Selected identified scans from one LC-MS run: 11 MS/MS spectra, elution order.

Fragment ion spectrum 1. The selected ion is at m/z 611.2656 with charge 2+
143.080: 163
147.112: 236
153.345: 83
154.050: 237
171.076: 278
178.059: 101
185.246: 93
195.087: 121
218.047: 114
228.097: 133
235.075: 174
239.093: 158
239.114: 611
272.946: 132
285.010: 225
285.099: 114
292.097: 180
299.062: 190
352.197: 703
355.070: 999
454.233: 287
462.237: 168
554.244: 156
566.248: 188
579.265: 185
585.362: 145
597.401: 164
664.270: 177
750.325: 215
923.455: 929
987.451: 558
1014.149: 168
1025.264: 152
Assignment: SM[Oxidation]GADEAHM[Oxidation]IK
P(correct): 0.90
PTMs: oxidation on M2 and oxidation on M9; Theoretical neutral mass: 1220.5166 Da; Organism: Bdellovibrio bacteriovorus
Peak labels: y1 = 147.112, b2-CH4SO = 171.076, b3-CH4SO = 228.097, b2 = 235.075, b3 = 292.097, prec-CH4SO^2 = 579.265, y9-CH4SO = 923.455, y9 = 987.451

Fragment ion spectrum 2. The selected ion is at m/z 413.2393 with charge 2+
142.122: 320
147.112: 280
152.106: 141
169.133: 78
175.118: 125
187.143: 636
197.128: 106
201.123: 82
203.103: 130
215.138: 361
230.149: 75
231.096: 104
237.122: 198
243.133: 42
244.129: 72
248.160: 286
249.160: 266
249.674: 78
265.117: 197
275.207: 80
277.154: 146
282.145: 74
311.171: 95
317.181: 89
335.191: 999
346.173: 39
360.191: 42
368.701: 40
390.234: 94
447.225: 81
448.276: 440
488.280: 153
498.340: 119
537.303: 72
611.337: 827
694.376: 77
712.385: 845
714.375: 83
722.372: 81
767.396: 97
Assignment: LTYISTK
P(correct): 0.99
PTMs: none; Theoretical neutral mass: 824.4644 Da; Organism: Bdellovibrio bacteriovorus
Peak labels: y1 = 147.112, a2 = 187.143, b2-H2O = 197.128, internal-IS = 201.123, b2 = 215.138, y2-H2O = 230.149, internal-TY-CO = 237.122, y2 = 248.160, internal-YI-CO = 249.160, internal-TY = 265.117, internal-YI = 277.154, y3-H2O = 317.181, y3 = 335.191, b3-H2O = 360.191, y4 = 448.276, y5 = 611.337, y6-H2O = 694.376, y6 = 712.385

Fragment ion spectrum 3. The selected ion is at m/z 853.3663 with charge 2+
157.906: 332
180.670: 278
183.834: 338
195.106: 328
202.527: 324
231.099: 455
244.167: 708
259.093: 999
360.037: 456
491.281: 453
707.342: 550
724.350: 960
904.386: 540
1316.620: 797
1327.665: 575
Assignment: EEMGGGQIDEETGEPK
P(correct): 0.90
PTMs: none; Theoretical neutral mass: 1704.7149 Da; Organism: Bdellovibrio bacteriovorus
Peak labels: a2 = 231.099, y2 = 244.167, b2 = 259.093, y8 = 904.386, y13 = 1316.620

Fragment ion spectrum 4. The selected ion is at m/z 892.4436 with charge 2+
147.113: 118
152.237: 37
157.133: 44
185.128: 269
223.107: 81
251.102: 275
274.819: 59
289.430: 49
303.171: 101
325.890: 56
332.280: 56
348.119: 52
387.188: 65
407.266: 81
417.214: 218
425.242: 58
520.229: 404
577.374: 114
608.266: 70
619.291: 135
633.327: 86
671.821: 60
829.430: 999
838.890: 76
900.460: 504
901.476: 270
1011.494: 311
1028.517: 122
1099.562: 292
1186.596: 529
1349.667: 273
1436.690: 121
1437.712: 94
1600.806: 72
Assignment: LAYSYSAQAPLVDEEK
P(correct): 0.99
PTMs: none; Theoretical neutral mass: 1782.8676 Da; Organism: Bdellovibrio bacteriovorus
Peak labels: y1 = 147.113, a2 = 157.133, b2 = 185.128, internal-YS-CO = 223.107, internal-YS = 251.102, y3-H2O = 387.188, b4-H2O = 417.214, internal-PLVD = 425.242, y4 = 520.229, y5 = 619.291, y7 = 829.430, y8 = 900.460, y9-NH3 = 1011.494, y9 = 1028.517, y10 = 1099.562, y11 = 1186.596, y12 = 1349.667, y13 = 1436.690

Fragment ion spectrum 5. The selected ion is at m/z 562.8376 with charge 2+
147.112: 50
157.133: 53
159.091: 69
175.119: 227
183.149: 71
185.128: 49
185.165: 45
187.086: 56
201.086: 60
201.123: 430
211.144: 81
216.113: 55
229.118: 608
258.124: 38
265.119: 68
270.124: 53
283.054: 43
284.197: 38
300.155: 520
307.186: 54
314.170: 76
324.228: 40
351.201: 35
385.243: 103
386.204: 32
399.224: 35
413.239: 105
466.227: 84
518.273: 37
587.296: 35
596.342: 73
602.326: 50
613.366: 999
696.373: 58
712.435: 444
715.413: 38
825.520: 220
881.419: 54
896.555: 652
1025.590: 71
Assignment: VEAIVPILDR
P(correct): 0.99
PTMs: none; Theoretical neutral mass: 1123.6601 Da; Organism: Bdellovibrio bacteriovorus
Peak labels: internal-AI-CO = 157.133, y1 = 175.119, internal-PI-CO = 183.149, internal-AI = 185.128, internal-EA = 201.086, a2 = 201.123, internal-PI = 211.144, b2 = 229.118, internal-AIV = 284.197, b3 = 300.155, y5^2 = 307.186, internal-EAI = 314.170, internal-PIL = 324.228, a4 = 385.243, y3-NH3 = 386.204, b4 = 413.239, y5-NH3 = 596.342, y5 = 613.366, y6 = 712.435, y7 = 825.520, y8 = 896.555, y9 = 1025.590

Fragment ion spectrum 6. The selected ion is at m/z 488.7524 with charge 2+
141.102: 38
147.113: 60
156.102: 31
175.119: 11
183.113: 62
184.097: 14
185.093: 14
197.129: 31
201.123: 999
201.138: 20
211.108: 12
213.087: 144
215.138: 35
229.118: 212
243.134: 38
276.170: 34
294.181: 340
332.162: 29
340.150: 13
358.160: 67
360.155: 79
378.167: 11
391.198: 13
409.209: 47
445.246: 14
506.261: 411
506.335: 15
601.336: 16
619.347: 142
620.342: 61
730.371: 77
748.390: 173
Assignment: DLELPDFK
P(correct): 0.99
PTMs: none; Theoretical neutral mass: 975.4913 Da; Organism: Bdellovibrio bacteriovorus
Peak labels: y1 = 147.113, internal-PD-CO = 185.093, a2 = 201.123, b2-H2O = 211.108, internal-PD = 213.087, internal-LE-CO = 215.138, b2 = 229.118, internal-LE = 243.134, y2-H2O = 276.170, y2 = 294.181, b3-H2O = 340.150, b3 = 358.160, internal-PDF = 360.155, y3-H2O = 391.198, y3 = 409.209, y4 = 506.261, y5-H2O = 601.336, y5 = 619.347, y6-H2O = 730.371, y6 = 748.390

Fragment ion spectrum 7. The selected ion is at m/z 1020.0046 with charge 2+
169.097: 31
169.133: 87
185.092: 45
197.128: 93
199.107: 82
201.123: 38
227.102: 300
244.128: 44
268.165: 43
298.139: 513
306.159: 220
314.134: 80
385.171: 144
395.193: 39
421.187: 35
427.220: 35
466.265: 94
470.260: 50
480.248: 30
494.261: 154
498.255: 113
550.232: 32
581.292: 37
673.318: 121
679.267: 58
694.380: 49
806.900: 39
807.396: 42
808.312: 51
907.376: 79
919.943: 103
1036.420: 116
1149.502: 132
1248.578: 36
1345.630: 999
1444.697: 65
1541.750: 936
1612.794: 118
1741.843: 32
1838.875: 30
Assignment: ISPEAPVPVLEVEEEDMR
P(correct): 0.99
PTMs: none; Theoretical neutral mass: 2037.9929 Da; Organism: Bdellovibrio bacteriovorus
Peak labels: internal-AP = 169.097, internal-PV-CO = 169.133, internal-SP = 185.092, internal-PV = 197.128, internal-PE-CO = 199.107, b2 = 201.123, internal-PE = 227.102, internal-APV = 268.165, internal-PEA = 298.139, y2 = 306.159, internal-SPE = 314.134, internal-SPEA = 385.171, internal-PEAP = 395.193, y3 = 421.187, b4 = 427.220, a5 = 470.260, b5-H2O = 480.248, internal-PEAPV = 494.261, b5 = 498.255, y4 = 550.232, y11^2 = 673.318, y5 = 679.267, b7 = 694.380, y14^2 = 806.900, y14^2 iso1 = 807.396, y6 = 808.312, y7 = 907.376, y16^2 = 919.943, y8 = 1036.420, y9 = 1149.502, y10 = 1248.578, y11 = 1345.630, y12 = 1444.697, y13 = 1541.750, y14 = 1612.794, y15 = 1741.843, y16 = 1838.875

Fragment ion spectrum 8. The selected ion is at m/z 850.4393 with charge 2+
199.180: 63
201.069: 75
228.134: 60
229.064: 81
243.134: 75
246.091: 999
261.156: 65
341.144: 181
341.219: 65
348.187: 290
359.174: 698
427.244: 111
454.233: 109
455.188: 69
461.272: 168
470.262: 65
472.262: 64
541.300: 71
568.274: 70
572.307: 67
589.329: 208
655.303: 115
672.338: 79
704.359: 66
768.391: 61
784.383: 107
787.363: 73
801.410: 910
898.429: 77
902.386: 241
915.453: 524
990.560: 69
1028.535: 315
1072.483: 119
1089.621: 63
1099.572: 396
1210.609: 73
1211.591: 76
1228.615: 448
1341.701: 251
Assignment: MNLLEALNPDQISNK
P(correct): 0.99
PTMs: none; Theoretical neutral mass: 1698.8611 Da; Organism: Bdellovibrio bacteriovorus
Peak labels: internal-NL = 228.134, b2-NH3 = 229.064, internal-LE = 243.134, b2 = 246.091, y2 = 261.156, internal-PDQ = 341.144, internal-NLL = 341.219, y3 = 348.187, b3 = 359.174, internal-PDQI = 454.233, internal-NPDQ = 455.188, y4 = 461.272, internal-NLLE = 470.262, b4 = 472.262, y5-NH3 = 572.307, y5 = 589.329, internal-PDQISN = 655.303, b6 = 672.338, y6 = 704.359, b7-NH3 = 768.391, y7-NH3 = 784.383, y7 = 801.410, y8-NH3 = 898.429, y8 = 915.453, y9 = 1028.535, y10 = 1099.572, y11-H2O = 1210.609, y11-NH3 = 1211.591, y11 = 1228.615, y12 = 1341.701

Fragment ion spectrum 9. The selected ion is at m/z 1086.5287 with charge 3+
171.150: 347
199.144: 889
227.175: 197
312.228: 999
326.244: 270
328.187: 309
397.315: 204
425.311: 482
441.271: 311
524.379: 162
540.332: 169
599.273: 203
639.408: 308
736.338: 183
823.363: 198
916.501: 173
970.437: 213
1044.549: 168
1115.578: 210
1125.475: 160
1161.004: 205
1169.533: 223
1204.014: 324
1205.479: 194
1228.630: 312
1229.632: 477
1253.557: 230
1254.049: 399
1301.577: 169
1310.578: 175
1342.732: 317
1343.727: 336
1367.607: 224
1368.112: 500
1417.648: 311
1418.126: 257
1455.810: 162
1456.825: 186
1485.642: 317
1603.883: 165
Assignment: VVILVDIVSAFNQDQMGQMAQFSHHDEAK
P(correct): 0.90
PTMs: none; Theoretical neutral mass: 3256.5645 Da; Organism: Bdellovibrio bacteriovorus
Peak labels: a2 = 171.150, b2 = 199.144, internal-IL = 227.175, b3 = 312.228, internal-VIL = 326.244, internal-LVD = 328.187, a4 = 397.315, b4 = 425.311, internal-ILVD = 441.271, b5 = 524.379, y5 = 599.273, b6 = 639.408, y6 = 736.338, y7 = 823.363, y8 = 970.437, y10 = 1169.533, y21^2 = 1204.014, y22^2 = 1253.557, y22^2 iso1 = 1254.049, y23-NH3^2 = 1301.577, y24^2 = 1367.607, y24^2 iso1 = 1368.112, y13 = 1485.642

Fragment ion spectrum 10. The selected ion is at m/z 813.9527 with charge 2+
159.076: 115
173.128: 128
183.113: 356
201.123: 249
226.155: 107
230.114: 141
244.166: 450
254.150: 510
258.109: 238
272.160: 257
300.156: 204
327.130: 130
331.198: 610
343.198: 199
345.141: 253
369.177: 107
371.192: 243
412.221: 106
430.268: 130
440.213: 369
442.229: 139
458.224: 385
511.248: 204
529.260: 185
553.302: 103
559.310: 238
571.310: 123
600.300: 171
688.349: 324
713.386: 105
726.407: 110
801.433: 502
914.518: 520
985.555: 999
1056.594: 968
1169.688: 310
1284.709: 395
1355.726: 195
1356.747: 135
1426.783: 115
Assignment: LSAADLAALLEEVSPK
P(correct): 0.99
PTMs: none; Theoretical neutral mass: 1625.8876 Da
Peak labels: internal-SA = 159.076, a2 = 173.128, b2-H2O = 183.113, b2 = 201.123, y2-H2O = 226.155, internal-SAA = 230.114, y2 = 244.166, b3-H2O = 254.150, internal-AAD = 258.109, b3 = 272.160, internal-ADL = 300.156, y3 = 331.198, b4 = 343.198, internal-SAAD = 345.141, internal-AADL = 371.192, y4 = 430.268, b5-H2O = 440.213, b5 = 458.224, b6-H2O = 553.302, y5 = 559.310, b6 = 571.310, y6 = 688.349, b8 = 713.386, y7 = 801.433, y8 = 914.518, y9 = 985.555, y10 = 1056.594, y11 = 1169.688, y12 = 1284.709, y13 = 1355.726, y14 = 1426.783

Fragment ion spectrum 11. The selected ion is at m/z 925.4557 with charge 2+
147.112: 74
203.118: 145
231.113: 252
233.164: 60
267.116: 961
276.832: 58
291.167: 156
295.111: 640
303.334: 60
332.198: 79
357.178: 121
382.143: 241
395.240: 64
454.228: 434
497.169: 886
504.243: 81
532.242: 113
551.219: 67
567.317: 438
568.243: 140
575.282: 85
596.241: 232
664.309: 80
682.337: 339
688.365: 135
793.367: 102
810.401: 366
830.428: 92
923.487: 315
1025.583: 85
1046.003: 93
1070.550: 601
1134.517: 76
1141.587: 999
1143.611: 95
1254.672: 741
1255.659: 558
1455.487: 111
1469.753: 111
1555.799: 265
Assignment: M[Oxidation]FSDVIAFIQDLYGSK
P(correct): 0.99
PTMs: oxidation on M1; Theoretical neutral mass: 1848.8968 Da; Organism: Bdellovibrio bacteriovorus
Peak labels: y1 = 147.112, b2-CH4SO = 231.113, a2 = 267.116, y3 = 291.167, b2 = 295.111, internal-IAF = 332.198, internal-IQD = 357.178, b3 = 382.143, y4 = 454.228, b4 = 497.169, internal-FIQD = 504.243, b5-CH4SO = 532.242, y5 = 567.317, a5 = 568.243, b5 = 596.241, y6 = 682.337, y7-NH3 = 793.367, y7 = 810.401, y8 = 923.487, y9 = 1070.550, y10 = 1141.587, y11 = 1254.672, y14 = 1555.799

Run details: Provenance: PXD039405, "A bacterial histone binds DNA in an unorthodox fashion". Sample conditions: organism: Bdellovibrio bacteriovorus; material: cells; extract: whole cell extract; method: Q Exactive, HCD, 120 min gradient. Enzyme used for proteolysis: trypsin. Ions fragmented via HCD.